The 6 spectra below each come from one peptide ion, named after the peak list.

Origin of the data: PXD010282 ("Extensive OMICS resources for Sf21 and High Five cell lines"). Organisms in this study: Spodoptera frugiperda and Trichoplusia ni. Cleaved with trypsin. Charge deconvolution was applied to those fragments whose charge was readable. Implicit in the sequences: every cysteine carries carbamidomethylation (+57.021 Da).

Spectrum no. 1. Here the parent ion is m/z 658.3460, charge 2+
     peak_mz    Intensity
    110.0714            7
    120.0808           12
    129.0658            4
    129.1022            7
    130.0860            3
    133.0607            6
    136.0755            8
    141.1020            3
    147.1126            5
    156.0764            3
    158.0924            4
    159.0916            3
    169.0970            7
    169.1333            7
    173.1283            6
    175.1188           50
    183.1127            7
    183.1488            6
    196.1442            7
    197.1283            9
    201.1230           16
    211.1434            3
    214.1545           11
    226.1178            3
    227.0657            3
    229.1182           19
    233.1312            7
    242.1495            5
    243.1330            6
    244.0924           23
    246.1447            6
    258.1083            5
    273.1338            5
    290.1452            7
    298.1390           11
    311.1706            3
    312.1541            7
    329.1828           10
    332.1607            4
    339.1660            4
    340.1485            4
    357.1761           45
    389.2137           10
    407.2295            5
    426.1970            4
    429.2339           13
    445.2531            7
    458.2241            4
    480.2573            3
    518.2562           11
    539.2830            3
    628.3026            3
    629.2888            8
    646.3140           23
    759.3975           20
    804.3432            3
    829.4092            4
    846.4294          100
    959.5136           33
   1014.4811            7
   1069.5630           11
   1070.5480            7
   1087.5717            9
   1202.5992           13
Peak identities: [(175.12, "y1 +R"), (290.15, "y2 +D"), (389.21, "y3 +V"), (518.26, "y4 +E"), (646.31, "y5 +Q"), (759.40, "y6 +I"), (846.43, "y7 +S"), (959.51, "y8 +I"), (480.26, "y8^2"), (1087.57, "y9 +Q"), (1202.60, "y10 +D"), (229.12, "b2 +ID"), (357.18, "b3 +Q"), (158.09, "y1-NH3"), (628.30, "y5-H2O"), (629.29, "y5-NH3"), (829.41, "y7-NH3"), (1069.56, "y9-H2O"), (1070.55, "y9-NH3"), (339.17, "b3-H2O"), (340.15, "b3-NH3"), (539.28, "b5-H2O"), (201.12, "a2"), (329.18, "a3"), (214.15, "int. QI-CO"), (242.15, "int. QI"), (244.09, "int. DQ"), (258.11, "int. QE"), (458.22, "int. SIQE")]
Likeliest peptide: IDQISIQEVDR 0.99

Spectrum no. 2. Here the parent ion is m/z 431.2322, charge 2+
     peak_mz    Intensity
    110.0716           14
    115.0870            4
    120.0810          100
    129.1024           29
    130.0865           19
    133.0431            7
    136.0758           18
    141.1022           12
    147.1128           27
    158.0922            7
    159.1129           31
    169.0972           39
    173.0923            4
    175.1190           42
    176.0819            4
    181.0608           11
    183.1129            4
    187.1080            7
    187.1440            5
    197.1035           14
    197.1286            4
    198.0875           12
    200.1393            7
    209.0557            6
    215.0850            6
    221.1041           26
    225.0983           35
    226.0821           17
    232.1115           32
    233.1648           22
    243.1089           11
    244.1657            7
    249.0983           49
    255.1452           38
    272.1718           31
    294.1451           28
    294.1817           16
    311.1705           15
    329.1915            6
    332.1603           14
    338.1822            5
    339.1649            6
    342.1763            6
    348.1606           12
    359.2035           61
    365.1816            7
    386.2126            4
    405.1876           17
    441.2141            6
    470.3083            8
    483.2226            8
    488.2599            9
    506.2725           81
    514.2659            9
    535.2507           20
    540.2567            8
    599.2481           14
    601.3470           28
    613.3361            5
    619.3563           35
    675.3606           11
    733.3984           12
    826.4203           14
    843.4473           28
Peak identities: [(175.12, "y1 +R"), (272.17, "y2 +P"), (359.20, "y3 +S"), (506.27, "y4 +F"), (619.36, "y5 +I"), (733.40, "y6 +N"), (243.11, "b2 +QN"), (158.09, "y1-NH3"), (255.15, "y2-NH3"), (342.18, "y3-NH3"), (488.26, "y4-H2O"), (601.35, "y5-H2O"), (225.10, "b2-H2O"), (226.08, "b2-NH3"), (338.18, "b3-H2O"), (339.16, "b3-NH3"), (332.16, "int. FSP"), (120.08, "immonium F")]
Likeliest peptide: QNIFSPR 0.99

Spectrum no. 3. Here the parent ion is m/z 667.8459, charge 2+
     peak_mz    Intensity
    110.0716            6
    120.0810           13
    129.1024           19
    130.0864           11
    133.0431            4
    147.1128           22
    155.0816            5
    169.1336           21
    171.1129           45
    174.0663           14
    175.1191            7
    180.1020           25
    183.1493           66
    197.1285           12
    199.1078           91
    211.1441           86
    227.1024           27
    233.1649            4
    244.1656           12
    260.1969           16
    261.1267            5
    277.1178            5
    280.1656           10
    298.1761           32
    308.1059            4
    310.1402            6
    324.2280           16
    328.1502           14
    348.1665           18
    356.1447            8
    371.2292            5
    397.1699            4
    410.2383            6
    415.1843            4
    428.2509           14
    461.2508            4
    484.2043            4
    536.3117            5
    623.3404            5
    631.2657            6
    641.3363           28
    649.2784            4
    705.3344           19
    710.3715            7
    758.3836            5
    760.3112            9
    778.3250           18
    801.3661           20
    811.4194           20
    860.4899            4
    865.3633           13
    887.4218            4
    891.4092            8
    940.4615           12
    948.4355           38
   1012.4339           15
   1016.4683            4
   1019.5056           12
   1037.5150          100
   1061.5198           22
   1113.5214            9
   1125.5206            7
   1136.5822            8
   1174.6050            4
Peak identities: [(147.11, "y1 +K"), (260.20, "y2 +I"), (536.31, "y4 +FE"), (623.34, "y5 +S"), (710.37, "y6 +S"), (811.42, "y7 +T"), (940.46, "y8 +E"), (1037.52, "y9 +P"), (1136.58, "y10 +V"), (199.11, "b2 +TP"), (298.18, "b3 +V"), (129.10, "y1-H2O"), (130.09, "y1-NH3"), (371.23, "y3-H2O"), (1019.51, "y9-H2O"), (280.17, "b3-H2O"), (171.11, "a2"), (310.14, "int. PET-H2O"), (328.15, "int. PET"), (415.18, "int. PETS"), (649.28, "int. PETSSF"), (120.08, "immonium F")]
Likeliest peptide: TPVPETSSFEIK 0.99

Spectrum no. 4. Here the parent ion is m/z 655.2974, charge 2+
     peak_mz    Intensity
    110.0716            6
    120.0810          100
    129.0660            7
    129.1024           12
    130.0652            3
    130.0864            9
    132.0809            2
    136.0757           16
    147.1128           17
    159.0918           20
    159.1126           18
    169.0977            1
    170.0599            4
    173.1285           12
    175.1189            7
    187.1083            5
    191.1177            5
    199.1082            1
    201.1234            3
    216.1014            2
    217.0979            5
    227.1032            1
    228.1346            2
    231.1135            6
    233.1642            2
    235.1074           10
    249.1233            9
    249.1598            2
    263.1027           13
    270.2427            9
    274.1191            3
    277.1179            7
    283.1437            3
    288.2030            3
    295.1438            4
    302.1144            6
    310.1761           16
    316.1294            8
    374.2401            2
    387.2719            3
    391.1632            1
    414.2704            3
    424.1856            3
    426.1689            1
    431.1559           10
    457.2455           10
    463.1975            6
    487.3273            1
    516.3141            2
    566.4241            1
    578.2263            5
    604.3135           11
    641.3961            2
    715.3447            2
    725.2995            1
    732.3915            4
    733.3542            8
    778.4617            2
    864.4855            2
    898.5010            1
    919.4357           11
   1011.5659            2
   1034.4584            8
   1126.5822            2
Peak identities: [(147.11, "y1 +K"), (310.18, "y2 +Y"), (457.25, "y3 +F"), (604.31, "y4 +F"), (733.35, "y5 +E"), (919.44, "y6 +W"), (1034.46, "y7 +D"), (129.07, "b2 +GA"), (391.16, "b4 +FD"), (129.10, "y1-H2O"), (130.09, "y1-NH3"), (715.34, "y5-H2O"), (235.11, "int. FD-CO"), (249.12, "int. EF-CO"), (263.10, "int. FD"), (274.12, "int. DW-CO"), (277.12, "int. EF"), (295.14, "int. FF"), (302.11, "int. DW"), (316.13, "int. WE"), (424.19, "int. EFF"), (431.16, "int. DWE"), (463.20, "int. WEF"), (578.23, "int. FDWE"), (120.08, "immonium F"), (136.08, "immonium Y"), (159.09, "immonium W")]
Likeliest peptide: GAFDWEFFYK 0.99

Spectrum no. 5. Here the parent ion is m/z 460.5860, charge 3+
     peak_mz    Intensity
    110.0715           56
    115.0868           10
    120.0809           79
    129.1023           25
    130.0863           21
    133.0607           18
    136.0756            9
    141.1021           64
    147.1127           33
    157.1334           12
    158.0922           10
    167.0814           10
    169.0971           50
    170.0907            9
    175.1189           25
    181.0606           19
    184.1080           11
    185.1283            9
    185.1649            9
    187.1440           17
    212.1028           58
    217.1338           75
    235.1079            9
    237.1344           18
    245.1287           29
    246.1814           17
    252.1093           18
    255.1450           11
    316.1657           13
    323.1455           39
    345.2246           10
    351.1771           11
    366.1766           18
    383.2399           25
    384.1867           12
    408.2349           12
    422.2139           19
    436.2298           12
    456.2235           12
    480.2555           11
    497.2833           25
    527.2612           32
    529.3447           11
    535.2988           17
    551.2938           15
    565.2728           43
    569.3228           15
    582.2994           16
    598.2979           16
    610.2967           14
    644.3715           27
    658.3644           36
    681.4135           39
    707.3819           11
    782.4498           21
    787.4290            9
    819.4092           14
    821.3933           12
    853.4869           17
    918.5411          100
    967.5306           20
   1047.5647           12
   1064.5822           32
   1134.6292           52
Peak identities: [(147.11, "y1 +K"), (246.18, "y2 +V"), (383.24, "y3 +H"), (497.28, "y4 +N"), (782.45, "y7 +TLA"), (853.49, "y8 +A"), (967.53, "y9 +N"), (1064.58, "y10 +P"), (169.10, "b2 +AP"), (316.17, "b3 +F"), (527.26, "b5 +PN"), (598.30, "b6 +A"), (129.10, "y1-H2O"), (130.09, "y1-NH3"), (480.26, "y4-NH3"), (551.29, "y5-NH3"), (1047.56, "y10-NH3"), (141.10, "a2"), (323.15, "int. ANH"), (351.18, "int. NHV"), (384.19, "int. PNAT"), (422.21, "int. ANHV"), (436.23, "int. LANH"), (456.22, "int. PFPN"), (110.07, "immonium H"), (120.08, "immonium F")]
Likeliest peptide: APFPNATLANHVK 0.99

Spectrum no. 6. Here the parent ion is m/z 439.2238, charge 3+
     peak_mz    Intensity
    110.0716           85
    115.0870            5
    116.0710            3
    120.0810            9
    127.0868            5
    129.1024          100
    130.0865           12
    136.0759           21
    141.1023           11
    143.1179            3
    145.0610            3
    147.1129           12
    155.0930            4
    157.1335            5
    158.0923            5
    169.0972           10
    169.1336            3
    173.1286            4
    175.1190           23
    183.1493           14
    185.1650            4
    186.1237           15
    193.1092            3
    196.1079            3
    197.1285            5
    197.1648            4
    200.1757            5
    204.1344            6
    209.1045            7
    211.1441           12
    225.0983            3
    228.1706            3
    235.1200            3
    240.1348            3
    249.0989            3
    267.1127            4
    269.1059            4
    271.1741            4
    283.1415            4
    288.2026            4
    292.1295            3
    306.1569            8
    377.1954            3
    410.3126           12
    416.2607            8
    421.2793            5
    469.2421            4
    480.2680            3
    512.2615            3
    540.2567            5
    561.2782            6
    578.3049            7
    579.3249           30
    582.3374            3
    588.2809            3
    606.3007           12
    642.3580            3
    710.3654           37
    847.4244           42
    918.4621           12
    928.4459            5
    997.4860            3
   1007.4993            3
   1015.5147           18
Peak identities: [(175.12, "y1 +R"), (288.20, "y2 +I"), (416.26, "y3 +Q"), (579.32, "y4 +Y"), (710.37, "y5 +M"), (847.42, "y6 +H"), (918.46, "y7 +A"), (1015.51, "y8 +P"), (469.24, "b5"), (606.30, "b6 +H"), (158.09, "y1-NH3"), (271.17, "y2-NH3"), (283.14, "b3-H2O"), (145.06, "a2"), (578.30, "a6"), (141.10, "int. PA-CO"), (169.10, "int. PA"), (186.12, "int. GK"), (209.10, "int. AH"), (269.11, "int. HM"), (292.13, "int. YQ"), (306.16, "int. PAH"), (110.07, "immonium H"), (136.08, "immonium Y")]
Likeliest peptide: DGKPAHMYQIR 0.99